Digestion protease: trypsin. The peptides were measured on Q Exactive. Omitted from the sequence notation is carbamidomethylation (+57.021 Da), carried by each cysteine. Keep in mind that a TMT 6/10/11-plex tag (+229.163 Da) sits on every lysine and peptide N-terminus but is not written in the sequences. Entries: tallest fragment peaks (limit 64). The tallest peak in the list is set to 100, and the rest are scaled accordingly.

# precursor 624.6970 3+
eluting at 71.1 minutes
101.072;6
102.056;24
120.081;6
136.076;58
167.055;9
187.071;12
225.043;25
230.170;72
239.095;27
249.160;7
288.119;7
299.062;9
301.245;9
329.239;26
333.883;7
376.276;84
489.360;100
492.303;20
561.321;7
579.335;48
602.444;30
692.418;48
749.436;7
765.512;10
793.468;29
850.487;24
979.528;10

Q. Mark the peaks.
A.
376.276: y1 +K
489.360: y2 +L
602.444: y3 +I
765.512: y4 +Y
329.239: b1 +V
492.303: b2 +Y
579.335: b3 +S
692.418: b4 +L
793.468: b5 +T
850.487: b6 +G
979.528: b7 +E
561.321: b3-H2O
301.245: a1
187.071: GE internal
288.119: TGE internal
101.072: imm Q
102.056: imm E
136.076: imm Y
230.170: cleaved tag

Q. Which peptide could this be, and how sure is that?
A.
  VYSLTGEQYILK, secure, 99%

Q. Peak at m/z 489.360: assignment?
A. Ion y2 is the peak at m/z 489.360: the last 2 residues (LK), charge 1+.